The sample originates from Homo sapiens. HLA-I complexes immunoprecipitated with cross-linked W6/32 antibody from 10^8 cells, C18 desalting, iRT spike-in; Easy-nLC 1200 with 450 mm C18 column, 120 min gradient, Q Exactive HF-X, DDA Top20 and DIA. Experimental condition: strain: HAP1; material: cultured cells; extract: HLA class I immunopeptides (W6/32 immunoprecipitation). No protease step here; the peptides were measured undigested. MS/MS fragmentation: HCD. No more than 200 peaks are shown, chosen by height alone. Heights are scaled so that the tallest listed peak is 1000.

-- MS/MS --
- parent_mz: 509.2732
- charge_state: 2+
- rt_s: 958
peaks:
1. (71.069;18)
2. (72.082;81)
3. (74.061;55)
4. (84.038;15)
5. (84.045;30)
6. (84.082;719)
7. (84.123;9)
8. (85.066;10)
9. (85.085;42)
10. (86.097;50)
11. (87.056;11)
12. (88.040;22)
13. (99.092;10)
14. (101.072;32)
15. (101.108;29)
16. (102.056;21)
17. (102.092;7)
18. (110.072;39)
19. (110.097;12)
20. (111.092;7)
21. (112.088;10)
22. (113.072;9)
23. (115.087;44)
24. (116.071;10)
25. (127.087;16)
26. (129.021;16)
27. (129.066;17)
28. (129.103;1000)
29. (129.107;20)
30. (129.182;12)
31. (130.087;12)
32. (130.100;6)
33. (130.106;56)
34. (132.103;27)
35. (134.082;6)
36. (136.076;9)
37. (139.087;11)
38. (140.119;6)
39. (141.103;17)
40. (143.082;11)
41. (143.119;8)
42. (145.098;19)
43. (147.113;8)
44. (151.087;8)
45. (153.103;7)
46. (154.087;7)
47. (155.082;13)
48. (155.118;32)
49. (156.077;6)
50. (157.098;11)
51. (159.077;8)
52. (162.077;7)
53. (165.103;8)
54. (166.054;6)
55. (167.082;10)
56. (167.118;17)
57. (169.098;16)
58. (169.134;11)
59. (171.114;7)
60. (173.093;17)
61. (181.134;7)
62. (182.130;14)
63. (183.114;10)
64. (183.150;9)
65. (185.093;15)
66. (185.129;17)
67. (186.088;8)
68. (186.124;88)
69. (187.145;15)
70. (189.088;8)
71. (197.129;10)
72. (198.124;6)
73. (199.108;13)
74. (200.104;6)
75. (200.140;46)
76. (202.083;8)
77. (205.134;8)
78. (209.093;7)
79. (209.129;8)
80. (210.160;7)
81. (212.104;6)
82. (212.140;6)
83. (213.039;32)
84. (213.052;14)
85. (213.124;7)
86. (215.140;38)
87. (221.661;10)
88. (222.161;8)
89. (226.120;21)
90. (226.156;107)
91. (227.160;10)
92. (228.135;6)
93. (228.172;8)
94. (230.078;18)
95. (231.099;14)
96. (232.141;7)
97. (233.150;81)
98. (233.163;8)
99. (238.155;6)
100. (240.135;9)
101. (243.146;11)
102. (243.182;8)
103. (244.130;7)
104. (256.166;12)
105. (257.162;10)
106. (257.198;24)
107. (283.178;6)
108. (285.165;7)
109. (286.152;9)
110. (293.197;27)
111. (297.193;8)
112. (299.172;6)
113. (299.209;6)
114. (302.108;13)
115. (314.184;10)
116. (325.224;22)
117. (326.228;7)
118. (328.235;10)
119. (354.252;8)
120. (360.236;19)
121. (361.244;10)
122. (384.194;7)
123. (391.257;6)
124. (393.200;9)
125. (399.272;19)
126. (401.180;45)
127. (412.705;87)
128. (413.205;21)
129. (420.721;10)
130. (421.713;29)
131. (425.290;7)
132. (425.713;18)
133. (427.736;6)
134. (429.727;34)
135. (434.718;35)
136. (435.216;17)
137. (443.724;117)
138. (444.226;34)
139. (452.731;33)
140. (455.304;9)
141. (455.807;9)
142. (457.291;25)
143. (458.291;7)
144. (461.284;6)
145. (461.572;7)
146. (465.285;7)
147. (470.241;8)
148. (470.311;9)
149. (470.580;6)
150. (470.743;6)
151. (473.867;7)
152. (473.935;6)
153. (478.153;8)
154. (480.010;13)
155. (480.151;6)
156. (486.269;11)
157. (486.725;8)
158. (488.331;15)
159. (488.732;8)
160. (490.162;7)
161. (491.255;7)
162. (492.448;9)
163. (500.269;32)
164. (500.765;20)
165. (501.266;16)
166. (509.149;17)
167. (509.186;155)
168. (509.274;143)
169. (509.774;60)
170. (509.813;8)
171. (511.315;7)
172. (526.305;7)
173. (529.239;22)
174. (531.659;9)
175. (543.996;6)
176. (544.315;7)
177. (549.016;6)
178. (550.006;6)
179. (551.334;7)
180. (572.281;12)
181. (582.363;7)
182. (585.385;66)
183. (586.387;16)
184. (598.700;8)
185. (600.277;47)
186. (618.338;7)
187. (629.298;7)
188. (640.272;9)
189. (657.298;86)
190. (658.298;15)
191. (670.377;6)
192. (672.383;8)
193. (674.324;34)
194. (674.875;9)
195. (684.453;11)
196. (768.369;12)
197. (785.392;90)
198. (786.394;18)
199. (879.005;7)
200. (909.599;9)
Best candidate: REDQAGKTL
Estimated probability: 0.99
Mods: none
Elemental formula: C41H72N14O16
Calculated monoisotopic mass: 1016.5251 Da
Precursor mass error: +6.7 ppm
Intensity explained: 36%
Cleavages seen: 7 of 8
Protein match: Protein NLRC5 (NLRC5, Q86WI3)
Position in protein: 1320-1328
Protein's organism: Homo sapiens
Order not shown by the fragments: R1-E2
Peak identities:
  74.061 immonium T
  84.045 immonium E-H2O
  84.082 immonium K-NH3
  85.085 immonium K-NH3 isotope
  86.097 immonium L/I
  88.040 immonium D
  101.072 immonium Q
  101.108 immonium K
  102.056 immonium E
  112.088 immonium R-NH3
  132.103 y1+
  215.140 y2-H2O+
  233.150 y2+
  286.152 b2+
  361.244 y3+
  384.194 b7-H2O++
  393.200 b7++
  401.180 b3+
  434.718 b8-H2O++
  435.216 b8-H2O++ isotope
  443.724 b8++
  444.226 b8++ isotope
  500.269 prec-H2O++
  509.274 prec++
  509.774 prec++ isotope
  529.239 b4+
  572.281 a5+
  600.277 b5+
  629.298 a6+
  640.272 b6-NH3+
  657.298 b6+
  658.298 b6+ isotope
  768.369 b7-NH3+
  785.392 b7+
  786.394 b7+ isotope